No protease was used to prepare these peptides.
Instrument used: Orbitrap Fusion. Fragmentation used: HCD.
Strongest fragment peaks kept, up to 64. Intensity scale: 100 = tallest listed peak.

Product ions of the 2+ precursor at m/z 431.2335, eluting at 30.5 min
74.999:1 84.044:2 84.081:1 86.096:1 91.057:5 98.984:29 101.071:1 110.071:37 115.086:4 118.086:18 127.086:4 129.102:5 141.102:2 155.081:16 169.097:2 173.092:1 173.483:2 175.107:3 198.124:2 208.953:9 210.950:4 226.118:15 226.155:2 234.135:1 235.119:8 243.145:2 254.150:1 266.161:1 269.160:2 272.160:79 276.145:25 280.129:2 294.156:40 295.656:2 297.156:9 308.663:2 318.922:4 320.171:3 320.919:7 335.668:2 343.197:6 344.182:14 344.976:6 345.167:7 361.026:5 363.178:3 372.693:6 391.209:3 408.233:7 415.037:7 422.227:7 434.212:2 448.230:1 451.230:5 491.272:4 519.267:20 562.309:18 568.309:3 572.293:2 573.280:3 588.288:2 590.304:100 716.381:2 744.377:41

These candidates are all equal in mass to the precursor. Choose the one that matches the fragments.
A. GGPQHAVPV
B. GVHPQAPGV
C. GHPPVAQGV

The peptide is GVHPQAPGV (B). Number of matched b and y ions: 3 for A, 13 for B and 5 for C.

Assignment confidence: firm, 99%
Fragment assignments: imm Q-NH3 84.044, imm Q 101.071, imm H 110.071, y1+ 118.086, internal-PG-CO 127.086, a2+ 129.102, internal-AP-CO 141.102, internal-PG 155.081, internal-AP 169.097, y2+ 175.107, internal-PQ-CO 198.124, internal-PQ 226.118, internal-HP 235.119, y3-H2O+ 254.150, a3+ 266.161, y3+ 272.160, b3-H2O+ 276.145, b3+ 294.156, b6++ 295.656, internal-PQA 297.156, b7-NH3++ 335.668, y4+ 343.197, b7++ 344.182, internal-HPQ 363.178, b8++ 372.693, b4+ 391.209, precursor-H2O++ 422.227, internal-HPQA 434.212, internal-PQAPG 451.230, a5+ 491.272, b5+ 519.267, a6+ 562.309, y6+ 568.309, b6-H2O+ 572.293, b6-NH3+ 573.280, b6+ 590.304, a8+ 716.381, b8+ 744.377